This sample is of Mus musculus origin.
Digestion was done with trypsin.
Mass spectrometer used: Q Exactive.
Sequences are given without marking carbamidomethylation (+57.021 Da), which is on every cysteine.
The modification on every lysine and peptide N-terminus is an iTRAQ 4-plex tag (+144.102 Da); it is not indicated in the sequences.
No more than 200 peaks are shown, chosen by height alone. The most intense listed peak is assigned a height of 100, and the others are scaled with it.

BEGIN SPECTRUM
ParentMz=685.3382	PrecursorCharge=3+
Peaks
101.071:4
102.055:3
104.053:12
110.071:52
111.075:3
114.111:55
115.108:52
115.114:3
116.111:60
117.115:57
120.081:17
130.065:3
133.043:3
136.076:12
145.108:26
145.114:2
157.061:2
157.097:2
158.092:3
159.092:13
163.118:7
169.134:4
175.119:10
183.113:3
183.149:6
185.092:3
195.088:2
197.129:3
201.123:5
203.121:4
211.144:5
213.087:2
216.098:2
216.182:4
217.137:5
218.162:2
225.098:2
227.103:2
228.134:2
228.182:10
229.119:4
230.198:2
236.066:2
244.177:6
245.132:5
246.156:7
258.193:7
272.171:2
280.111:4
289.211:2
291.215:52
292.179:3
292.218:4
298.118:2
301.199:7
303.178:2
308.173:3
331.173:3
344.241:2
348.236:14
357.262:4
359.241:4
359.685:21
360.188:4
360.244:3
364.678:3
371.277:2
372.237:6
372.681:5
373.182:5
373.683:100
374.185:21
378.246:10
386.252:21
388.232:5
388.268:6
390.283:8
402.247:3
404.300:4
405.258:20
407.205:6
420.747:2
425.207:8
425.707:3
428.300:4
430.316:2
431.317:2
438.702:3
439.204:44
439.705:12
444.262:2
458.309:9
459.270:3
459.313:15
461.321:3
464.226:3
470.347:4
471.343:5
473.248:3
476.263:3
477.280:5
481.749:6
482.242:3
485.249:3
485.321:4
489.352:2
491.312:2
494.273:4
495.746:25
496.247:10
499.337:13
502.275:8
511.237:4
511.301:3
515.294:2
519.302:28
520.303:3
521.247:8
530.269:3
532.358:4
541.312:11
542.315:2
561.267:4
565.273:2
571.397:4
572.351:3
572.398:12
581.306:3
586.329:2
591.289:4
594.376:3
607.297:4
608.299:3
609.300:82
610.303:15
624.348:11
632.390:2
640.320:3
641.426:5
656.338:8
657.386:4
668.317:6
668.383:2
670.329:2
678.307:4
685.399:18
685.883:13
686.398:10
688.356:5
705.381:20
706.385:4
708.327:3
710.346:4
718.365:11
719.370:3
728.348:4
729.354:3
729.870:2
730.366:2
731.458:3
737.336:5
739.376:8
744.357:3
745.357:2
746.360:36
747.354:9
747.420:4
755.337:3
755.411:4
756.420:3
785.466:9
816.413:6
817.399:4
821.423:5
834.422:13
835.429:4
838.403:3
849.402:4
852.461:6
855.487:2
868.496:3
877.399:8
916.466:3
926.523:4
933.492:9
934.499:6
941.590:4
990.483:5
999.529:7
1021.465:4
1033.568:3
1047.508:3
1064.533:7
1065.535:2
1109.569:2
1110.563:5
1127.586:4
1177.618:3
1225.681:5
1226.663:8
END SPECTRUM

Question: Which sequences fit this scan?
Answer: TFTDHMLMVEWNNK
Probability correct: 0.99

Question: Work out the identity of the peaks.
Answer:
- 102.055: imm(E)
- 104.053: imm(M)
- 110.071: imm(H)
- 111.075: imm(H)+i
- 114.111: reporter ion
- 115.108: reporter ion
- 115.114: reporter ion
- 116.111: reporter ion
- 117.115: reporter ion
- 120.081: imm(F)
- 145.108: intact tag
- 159.092: imm(W)
- 201.123: internal VE-CO
- 217.137: internal ML-CO
- 218.162: a1
- 229.119: internal VE
- 245.132: internal ML
- 246.156: b1
- 291.215: y1
- 292.218: y1+i
- 364.678: b5-H2O^2
- 373.683: b5^2
- 374.185: b5^2+i
- 388.232: y2-NH3
- 405.258: y2
- 439.204: b6^2
- 439.705: b6^2+i
- 476.263: b3-H2O
- 494.273: b3
- 495.746: b7^2
- 496.247: b7^2+i
- 502.275: y3-NH3
- 519.302: y3
- 520.303: y3+i
- 561.267: b8^2
- 581.306: a4
- 591.289: b4-H2O
- 609.300: b4
- 610.303: b4+i
- 688.356: y4-NH3
- 705.381: y4
- 706.385: y4+i
- 718.365: a5
- 719.370: a5+i
- 728.348: b5-H2O
- 729.354: b5-H2O+i
- 746.360: b5
- 816.413: y5-H2O
- 817.399: y5-NH3
- 834.422: y5
- 835.429: y5+i
- 849.402: a6
- 877.399: b6
- 916.466: y6-NH3
- 933.492: y6
- 934.499: y6+i
- 990.483: b7
- 1047.508: y7-NH3
- 1064.533: y7
- 1065.535: y7+i
- 1177.618: y8

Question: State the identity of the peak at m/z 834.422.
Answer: At m/z 834.422 the ion is y5, which denotes the last 5 residues (EWNNK), charge 1+.

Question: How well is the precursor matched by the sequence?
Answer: Taking 685.3408 as the calculated m/z, the error equals -3.8 ppm.

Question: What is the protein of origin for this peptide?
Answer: Branched-chain-amino-acid aminotransferase, mitochondrial (Bcat2, O35855), residues 60 to 73; it is shared, with other genes numbering 1.

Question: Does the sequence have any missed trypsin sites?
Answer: None were missed.